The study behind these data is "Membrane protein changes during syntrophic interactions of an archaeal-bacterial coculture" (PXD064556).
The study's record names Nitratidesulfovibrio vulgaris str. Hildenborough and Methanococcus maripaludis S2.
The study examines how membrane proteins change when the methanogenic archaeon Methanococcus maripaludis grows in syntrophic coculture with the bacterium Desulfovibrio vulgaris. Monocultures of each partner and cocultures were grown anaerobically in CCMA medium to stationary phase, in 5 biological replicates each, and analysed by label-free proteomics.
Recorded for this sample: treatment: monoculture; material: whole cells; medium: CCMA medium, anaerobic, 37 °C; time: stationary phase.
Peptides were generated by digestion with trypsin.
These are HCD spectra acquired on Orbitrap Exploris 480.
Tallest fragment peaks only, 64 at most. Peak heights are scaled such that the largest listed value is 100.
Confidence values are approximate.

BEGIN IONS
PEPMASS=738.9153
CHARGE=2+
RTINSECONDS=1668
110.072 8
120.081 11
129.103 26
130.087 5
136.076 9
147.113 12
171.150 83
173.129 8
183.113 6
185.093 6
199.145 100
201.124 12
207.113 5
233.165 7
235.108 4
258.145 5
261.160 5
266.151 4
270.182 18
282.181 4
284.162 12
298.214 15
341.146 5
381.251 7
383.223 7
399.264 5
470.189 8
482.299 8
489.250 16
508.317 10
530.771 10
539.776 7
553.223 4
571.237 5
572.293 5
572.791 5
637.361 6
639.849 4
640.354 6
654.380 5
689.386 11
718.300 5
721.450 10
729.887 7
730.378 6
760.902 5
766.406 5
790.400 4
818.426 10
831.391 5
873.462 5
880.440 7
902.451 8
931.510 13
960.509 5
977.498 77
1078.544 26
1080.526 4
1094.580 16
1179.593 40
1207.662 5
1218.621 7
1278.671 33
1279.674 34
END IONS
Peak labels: 147.113 [y1]; 689.386 [y6]; 818.426 [y7]; 931.510 [y8]; 1094.580 [y9]; 1207.662 [y10]; 639.849 [y11++]; 199.145 [b2]; 270.182 [b3]; 129.103 [y1-H2O]; 130.087 [y1-NH3]; 258.145 [y2-H2O]; 171.150 [a2]; 136.076 [imm Y]; 640.354 [y11++ M+1]
What it could be:
#1 VVALYIEGLKDEK | 90%
Mods: none; Monoisotopic mass: 1475.8235 Da; Precursor error: -5.1 ppm; Share of listed intensity explained: 38%; Bond coverage: 7 of 12; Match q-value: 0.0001; Protein match: acetate--CoA ligase (ADP-forming) (acd, Q6M0L7); Organism: Methanococcus maripaludis
Likely also present: VVVTTPNEETFLK, 2+, precursor 738.90. Ions: 298.214 [b3]; 399.264 [b4]; 508.317 [y4]; 637.361 [y5]; 880.440 [y7]; 977.498 [y8]; 1078.544 [y9]; 1179.593 [y10]